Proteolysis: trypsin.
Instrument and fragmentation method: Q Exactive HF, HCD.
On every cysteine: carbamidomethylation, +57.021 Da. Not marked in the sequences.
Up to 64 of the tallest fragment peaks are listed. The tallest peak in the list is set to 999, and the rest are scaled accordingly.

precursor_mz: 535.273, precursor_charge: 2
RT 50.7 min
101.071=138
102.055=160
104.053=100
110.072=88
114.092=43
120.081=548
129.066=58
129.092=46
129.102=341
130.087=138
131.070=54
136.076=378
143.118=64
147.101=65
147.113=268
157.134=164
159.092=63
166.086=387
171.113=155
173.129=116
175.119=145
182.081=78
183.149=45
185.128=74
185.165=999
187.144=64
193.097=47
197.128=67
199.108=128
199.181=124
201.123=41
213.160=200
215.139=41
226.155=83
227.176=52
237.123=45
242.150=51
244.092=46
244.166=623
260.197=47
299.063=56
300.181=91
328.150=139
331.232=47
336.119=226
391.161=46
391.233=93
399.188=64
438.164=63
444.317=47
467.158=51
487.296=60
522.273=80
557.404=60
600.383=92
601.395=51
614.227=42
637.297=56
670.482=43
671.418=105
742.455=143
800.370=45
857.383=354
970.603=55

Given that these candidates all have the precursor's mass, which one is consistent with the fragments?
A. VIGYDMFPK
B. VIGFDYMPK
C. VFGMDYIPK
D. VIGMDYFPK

Option: A; peptide: VIGYDMFPK. b and y ions matched: 8 for A, 5 for B, 2 for C and 6 for D.

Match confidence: 0.99
Peak identities: 104.05 is imm M, 120.08 is imm F, 129.10 is y1-H2O, 130.09 is y1-NH3, 136.08 is imm Y, 143.12 is int(IG-CO), 147.11 is y1, 171.11 is int(IG), 185.17 is a2, 213.16 is b2, 226.16 is y2-H2O, 244.17 is y2, 336.12 is int(GYD), 391.23 is y3, 467.16 is int(GYDM), 522.27 is y4, 637.30 is y5, 800.37 is y6, 857.38 is y7